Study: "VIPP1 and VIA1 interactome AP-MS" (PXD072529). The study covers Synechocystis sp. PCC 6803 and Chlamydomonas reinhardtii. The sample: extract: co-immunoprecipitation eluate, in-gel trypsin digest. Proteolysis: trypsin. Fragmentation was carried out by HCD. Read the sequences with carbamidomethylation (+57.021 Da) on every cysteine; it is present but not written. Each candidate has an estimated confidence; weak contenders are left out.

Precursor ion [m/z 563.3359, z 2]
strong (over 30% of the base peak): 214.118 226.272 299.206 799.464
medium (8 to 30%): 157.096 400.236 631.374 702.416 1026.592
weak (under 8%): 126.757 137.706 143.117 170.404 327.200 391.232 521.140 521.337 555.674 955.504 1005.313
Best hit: VGGLPATLELR, confident, 99%
PTMs: none | Formula: C50H88N14O15 | Calculated monoisotopic mass: 1124.6554 Da | Share of listed intensity explained: 65% | Bond coverage: 6 of 10 | Protein's organism: Chlamydomonas reinhardtii
Assignments: 157.096 [b2], 214.118 [b3], 299.206 [a4], 327.200 [b4], 391.232 [y7-H2O++], 400.236 [y7++], 631.374 [y5], 702.416 [y6], 799.464 [y7], 1026.592 [y10]